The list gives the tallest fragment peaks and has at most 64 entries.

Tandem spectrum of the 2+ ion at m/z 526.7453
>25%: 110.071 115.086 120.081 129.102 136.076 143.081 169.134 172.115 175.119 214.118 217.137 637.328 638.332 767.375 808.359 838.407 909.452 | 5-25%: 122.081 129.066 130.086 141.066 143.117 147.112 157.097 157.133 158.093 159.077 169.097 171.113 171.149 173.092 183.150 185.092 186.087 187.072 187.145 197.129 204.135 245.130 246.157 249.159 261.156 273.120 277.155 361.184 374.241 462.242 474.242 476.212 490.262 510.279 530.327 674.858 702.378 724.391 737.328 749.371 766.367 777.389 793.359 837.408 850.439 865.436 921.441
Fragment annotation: 120.081: imm(F); 158.093: y1-NH3; 175.119: y1; 217.137: a2; 245.130: b2; 273.120: y2-NH3; 361.184: y3; 476.212: y4; 737.328: y6; 808.359: y7; 921.441: y8
Putative peptide: MIANFDADR
Assignment confidence: 99%
Precursor error: +0.3 ppm | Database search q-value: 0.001 | Taxon: Cupriavidus metallidurans | Stretches of unproven order: N4-F5, A7-D8

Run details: In terms of species, the sample is from Cupriavidus metallidurans CH34. Sample conditions: medium: Tris-buffered mineral salt medium with sodium gluconate. Protein digestion was performed with trypsin. Which instrument and fragmentation? Orbitrap Exploris 480 and HCD.